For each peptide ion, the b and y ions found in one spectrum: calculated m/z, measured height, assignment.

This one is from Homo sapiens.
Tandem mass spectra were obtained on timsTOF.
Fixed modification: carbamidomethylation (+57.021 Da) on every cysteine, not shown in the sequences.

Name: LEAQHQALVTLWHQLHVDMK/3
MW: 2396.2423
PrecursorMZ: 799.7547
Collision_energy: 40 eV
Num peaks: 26
278.153 23 y2
314.171 41 b3
393.180 35 y3
492.249 31 y4
504.258 100 y8++
546.296 26 b10++
579.289 24 b5
602.838 64 b11++
629.308 23 y5
704.364 42 y11++
707.347 80 b6
742.392 48 y6
778.384 30 b7
810.440 19 y13++
828.436 31 b14++
845.958 71 y14++
870.450 20 y7
891.468 18 b8
953.508 37 b16++
978.517 75 y16++
990.537 34 b9
1007.509 29 y8
1060.555 34 b18++
1078.065 16 y18++
1091.584 34 b10
1204.668 28 b11

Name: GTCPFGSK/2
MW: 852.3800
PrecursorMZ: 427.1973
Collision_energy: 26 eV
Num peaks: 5
291.166 35 y3
438.235 85 y4
535.287 100 y5
563.228 62 b5
695.318 67 y6

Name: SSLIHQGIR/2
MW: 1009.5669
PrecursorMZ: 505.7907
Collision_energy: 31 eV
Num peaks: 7
288.155 23 b3
345.224 28 y3
473.283 32 y4
610.342 100 y5
723.378 12 b7
723.426 13 y6
836.510 14 y7

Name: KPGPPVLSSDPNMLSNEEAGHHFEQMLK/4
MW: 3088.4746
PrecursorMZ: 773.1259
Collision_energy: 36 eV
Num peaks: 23
260.197 38 y2
380.229 32 b4
519.296 50 y4
576.350 26 b6
595.314 47 b12++
599.295 44 y10++
660.834 39 b13++
689.434 29 b7
717.376 66 b14++
728.338 66 y12++
776.466 32 b8
785.359 41 y13++
795.407 31 y6
828.875 84 y14++
863.499 100 b9
885.417 37 y15++
932.466 25 y7
950.938 30 y16++
978.525 48 b10
1007.959 22 y17++
1056.485 36 y18++
1189.621 46 b12
1433.746 21 b14

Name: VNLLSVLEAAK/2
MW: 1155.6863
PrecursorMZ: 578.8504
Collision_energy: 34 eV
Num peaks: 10
218.150 41 y2
289.187 44 y3
327.203 84 b3
418.230 55 y4
440.287 100 b4
531.314 37 y5
630.382 49 y6
717.414 35 y7
830.498 51 y8
943.582 28 y9

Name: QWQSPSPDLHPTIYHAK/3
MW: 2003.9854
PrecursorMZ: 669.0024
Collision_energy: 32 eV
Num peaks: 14
315.145 29 b2
443.204 63 b3
518.272 71 y4
540.303 49 y9++
588.775 73 b10++
689.859 9 y12++
738.386 40 y13++
781.902 67 y14++
829.457 18 y7
845.931 100 y15++
926.400 39 b8
929.947 49 b16++
938.971 79 y16++
966.516 30 y8

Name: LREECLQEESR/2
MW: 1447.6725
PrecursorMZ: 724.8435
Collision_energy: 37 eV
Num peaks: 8
399.235 53 b3
520.236 56 y4
528.278 40 b4
648.295 64 y5
921.409 46 y7
1058.494 42 b8
1179.495 10 y9
1187.536 100 b9